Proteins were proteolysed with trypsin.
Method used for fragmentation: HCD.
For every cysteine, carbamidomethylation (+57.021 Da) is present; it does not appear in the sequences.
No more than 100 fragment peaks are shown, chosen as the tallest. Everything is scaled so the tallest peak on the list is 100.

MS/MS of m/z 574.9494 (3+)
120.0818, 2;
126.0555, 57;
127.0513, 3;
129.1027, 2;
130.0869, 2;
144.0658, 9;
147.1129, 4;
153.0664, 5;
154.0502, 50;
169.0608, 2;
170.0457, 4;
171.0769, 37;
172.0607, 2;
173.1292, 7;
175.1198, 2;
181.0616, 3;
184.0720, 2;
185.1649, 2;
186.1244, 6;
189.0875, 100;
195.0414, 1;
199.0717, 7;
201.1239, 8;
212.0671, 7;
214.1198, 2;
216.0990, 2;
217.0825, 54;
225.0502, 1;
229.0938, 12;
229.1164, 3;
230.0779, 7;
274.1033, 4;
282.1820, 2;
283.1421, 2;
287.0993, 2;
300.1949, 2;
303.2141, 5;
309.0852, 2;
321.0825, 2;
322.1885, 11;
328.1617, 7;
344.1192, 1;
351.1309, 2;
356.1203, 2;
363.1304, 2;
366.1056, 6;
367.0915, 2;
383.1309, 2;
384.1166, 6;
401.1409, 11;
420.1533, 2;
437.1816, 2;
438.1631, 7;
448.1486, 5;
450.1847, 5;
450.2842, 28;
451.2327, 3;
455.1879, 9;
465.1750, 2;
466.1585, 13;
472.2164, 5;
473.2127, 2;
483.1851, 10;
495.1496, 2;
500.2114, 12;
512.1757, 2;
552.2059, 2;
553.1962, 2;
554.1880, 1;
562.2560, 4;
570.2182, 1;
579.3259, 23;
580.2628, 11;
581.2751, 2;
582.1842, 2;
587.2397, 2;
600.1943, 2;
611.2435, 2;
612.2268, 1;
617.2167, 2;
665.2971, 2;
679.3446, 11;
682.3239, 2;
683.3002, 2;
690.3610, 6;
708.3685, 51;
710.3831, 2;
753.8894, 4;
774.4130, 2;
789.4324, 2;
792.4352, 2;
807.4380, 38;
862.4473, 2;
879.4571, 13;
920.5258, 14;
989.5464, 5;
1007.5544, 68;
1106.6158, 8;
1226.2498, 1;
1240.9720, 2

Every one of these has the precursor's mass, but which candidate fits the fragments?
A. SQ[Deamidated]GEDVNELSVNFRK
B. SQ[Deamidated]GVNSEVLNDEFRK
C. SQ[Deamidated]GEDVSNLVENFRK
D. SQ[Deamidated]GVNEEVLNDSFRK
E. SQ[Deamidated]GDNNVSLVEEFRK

Choose E, SQ[Deamidated]GDNNVSLVEEFRK. Matches (b and y ions) = 7 for A, 7 for B, 8 for C, 7 for D and 13 for E.

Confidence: very high, 98%
Matched peaks:
ion	m/z
a2	189.0875
y8	1007.5544
b2	217.0825
y5	708.3685
y6	807.4380
y3	450.2842
y4	579.3259
y7	920.5258
internal NN	229.0938
internal GDNN	401.1409
y9	1106.6158
internal SL	201.1239
internal SL-CO	173.1292
b2-H2O	199.0717
internal NNV	328.1617
internal DN	230.0779
y5-H2O	690.3610
internal NV-CO	186.1244
y8-H2O	989.5464
y2	303.2141
y1	147.1129
b3	274.1033
y13++	753.8894
internal VE	229.1164
imm. F	120.0818
b6	617.2167
y1-H2O	129.1027
b6-NH3	600.1943
internal GDN	287.0993
internal VSL-H2O	282.1820
y6-H2O	789.4324
internal NV	214.1198
y1-NH3	130.0869
internal VSL	300.1949
internal DNN	344.1192